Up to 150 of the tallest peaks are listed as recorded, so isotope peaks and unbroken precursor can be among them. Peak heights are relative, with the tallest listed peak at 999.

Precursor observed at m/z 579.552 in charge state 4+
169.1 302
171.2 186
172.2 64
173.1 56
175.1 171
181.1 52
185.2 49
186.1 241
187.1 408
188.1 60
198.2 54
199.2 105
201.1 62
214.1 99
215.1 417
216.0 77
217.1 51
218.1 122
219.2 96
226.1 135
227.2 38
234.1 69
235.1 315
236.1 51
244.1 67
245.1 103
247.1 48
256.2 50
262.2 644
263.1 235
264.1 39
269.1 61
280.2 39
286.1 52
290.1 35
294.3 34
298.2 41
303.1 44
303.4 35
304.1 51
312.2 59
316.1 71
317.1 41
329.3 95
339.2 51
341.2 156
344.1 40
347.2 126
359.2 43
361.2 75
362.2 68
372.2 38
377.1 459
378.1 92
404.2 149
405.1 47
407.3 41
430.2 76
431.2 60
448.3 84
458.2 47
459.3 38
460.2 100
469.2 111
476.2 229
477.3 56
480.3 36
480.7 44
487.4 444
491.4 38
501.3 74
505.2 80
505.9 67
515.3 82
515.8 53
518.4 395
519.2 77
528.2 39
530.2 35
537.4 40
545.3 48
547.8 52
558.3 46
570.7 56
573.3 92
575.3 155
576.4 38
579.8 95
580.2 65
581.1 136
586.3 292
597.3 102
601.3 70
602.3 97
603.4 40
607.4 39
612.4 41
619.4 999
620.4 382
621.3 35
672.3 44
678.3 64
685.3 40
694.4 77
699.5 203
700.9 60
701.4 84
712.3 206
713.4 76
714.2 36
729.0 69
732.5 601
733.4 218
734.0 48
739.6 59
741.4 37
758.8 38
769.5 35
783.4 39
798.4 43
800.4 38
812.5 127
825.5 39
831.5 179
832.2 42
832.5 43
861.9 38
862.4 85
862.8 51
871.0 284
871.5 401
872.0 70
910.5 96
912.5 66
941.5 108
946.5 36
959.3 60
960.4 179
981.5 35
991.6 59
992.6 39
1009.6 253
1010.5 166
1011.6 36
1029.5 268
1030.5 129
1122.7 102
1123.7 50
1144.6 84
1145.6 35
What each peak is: 175.1 y1 | 404.2 y3 | 518.4 y4 | 619.4 y5 | 732.5 y6 | 831.5 y7 | 1029.5 y9 | 515.3 y9 2+ | 1144.6 y10 | 871.0 y15 2+ | 215.1 b2 | 476.2 b4 | 575.3 b5 | 672.3 b6 | 800.4 b7 | 586.3 b10 2+ | 601.3 y5-H2O | 602.3 y5-NH3 | 558.3 b5-NH3 | 187.1 a2 | 448.3 a4 | 701.4 y18 3+ or y12 2+ | 405.1 y3 iso1 | 477.3 b4 iso1 | 519.2 y4 iso1 | 576.4 b5 iso1 | 603.4 y5-NH3 iso1 | 620.4 y5 iso1 | 733.4 y6 iso1 | 1030.5 y9 iso1 | 1145.6 y10 iso1
Putative peptide: VDFNVPQDKKDPTVITNTQR 99%
Source protein: Phosphoglycerate kinase (AB1Y20_015805, A0AB34K1V0); Protein positions: 23-42; Organism: Prymnesium parvum

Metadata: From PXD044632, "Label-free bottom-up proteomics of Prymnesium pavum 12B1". The specimen is from Prymnesium parvum. The proteins had been digested by trypsin. Spectra were recorded on Orbitrap Fusion using HCD fragmentation. Fragment masses are of low resolution, good to about 0.5 m/z.